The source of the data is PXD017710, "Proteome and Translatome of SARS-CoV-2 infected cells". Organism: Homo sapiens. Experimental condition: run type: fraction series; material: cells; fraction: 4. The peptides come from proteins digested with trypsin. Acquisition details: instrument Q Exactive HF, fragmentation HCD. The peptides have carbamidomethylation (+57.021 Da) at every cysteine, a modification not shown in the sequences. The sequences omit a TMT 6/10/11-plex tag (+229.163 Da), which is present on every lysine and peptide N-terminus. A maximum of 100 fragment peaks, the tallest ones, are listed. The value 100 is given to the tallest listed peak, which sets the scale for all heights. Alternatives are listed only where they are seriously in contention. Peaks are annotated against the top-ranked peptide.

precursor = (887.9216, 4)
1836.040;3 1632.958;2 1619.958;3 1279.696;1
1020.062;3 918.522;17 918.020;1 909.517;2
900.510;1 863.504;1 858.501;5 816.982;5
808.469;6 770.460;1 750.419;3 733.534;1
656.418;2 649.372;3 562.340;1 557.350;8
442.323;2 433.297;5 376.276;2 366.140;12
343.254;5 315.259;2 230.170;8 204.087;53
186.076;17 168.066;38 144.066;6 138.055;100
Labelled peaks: ox HexNAc fragment = 138.055 | ox HexNAc fragment = 144.066 | ox HexNAc-2H2O = 168.066 | ox HexNAc-H2O = 186.076 | ox HexNAc = 204.087 | tag ion = 230.170 | a1+ = 315.259 | b1+ = 343.254 | ox HexHexNAc = 366.140 | y1+ = 376.276 | y2+ = 433.297 | b2+ = 442.323 | b3+ = 557.350 | y3+ = 562.340 | y4+ = 649.372 | b4+ = 656.418 | y5+ = 750.419 | b5+ = 770.460 | Y0++ = 816.982 | y6+ = 863.504 | Y1++ = 918.522 | Y2++ = 1020.062 | Y0+ = 1632.958 | Y1+ = 1836.040
Leading candidate: IVDVNLTSEGK, glycosylated (about 1915 Da of glycan, composition uncertain), taking the precursor as the M+1 isotope peak
Conf.: 0.90
Not ruled out: none in contention